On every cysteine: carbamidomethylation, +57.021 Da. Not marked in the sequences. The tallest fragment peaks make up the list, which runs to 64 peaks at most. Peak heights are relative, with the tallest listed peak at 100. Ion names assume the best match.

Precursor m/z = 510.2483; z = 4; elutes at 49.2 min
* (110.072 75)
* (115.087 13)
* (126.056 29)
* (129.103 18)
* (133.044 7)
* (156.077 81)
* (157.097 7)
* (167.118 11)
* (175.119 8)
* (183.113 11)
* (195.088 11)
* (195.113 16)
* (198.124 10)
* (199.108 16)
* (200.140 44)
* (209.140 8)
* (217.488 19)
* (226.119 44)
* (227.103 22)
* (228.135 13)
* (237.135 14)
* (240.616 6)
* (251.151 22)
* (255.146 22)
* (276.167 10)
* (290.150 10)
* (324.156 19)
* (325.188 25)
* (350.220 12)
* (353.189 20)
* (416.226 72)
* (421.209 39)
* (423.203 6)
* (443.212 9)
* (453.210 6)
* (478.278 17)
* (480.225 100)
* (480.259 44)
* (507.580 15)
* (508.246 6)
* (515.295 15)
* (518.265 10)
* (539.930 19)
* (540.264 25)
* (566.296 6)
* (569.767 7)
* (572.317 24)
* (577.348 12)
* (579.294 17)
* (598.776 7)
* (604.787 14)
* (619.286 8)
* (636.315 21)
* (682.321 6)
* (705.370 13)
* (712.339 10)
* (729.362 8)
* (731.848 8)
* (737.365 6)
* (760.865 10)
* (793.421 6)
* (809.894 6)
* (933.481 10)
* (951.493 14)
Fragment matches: 156.077: y(1); 110.072: imm. H; 480.259: y(4); 421.209: b(4); 325.188: int. PQV; 540.264: y(15)+++ M+1; 255.146: y(2); 353.189: y(6)++; 324.156: int. PPE; 539.930: y(15)+++; 195.113: b(2); 507.580: y(14)+++; 237.135: y(2)-H2O; 228.135: int. GGL; 705.370: y(6); 167.118: a(2); 518.265: b(5); 712.339: y(13)++; 760.865: y(14)++; 729.362: b(8); 133.044: imm. C(cam); 598.776: b(12)++
Hits: {"PPPEPPGGLCHGHPQPQVH": "very high, 99%"}
Modified residues: only the fixed ones
Formula: C90H132N28O25S
Precursor mass error: +0.1 ppm
Intensity explained: 41%
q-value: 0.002
Organism: Homo sapiens
Termini: one end was not made by the enzyme
Order taken from the database: P3-E4, L9-G12, P14-Q15, P16-Q17

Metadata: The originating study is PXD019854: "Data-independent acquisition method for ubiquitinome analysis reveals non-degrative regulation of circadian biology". The analysed material came from Homo sapiens. Experimental condition: strain: U2OS; material: cells; treatment: MG132 (proteasome inhibitor); dose: 10 µM; time: 4 h; medium: DMEM with 10% fetal bovine serum; extract: diGly (K-ε-GG) antibody enrichment; fraction: pool P2. Protein cleavage by trypsin. The spectra come from Q Exactive, and fragmentation was by HCD.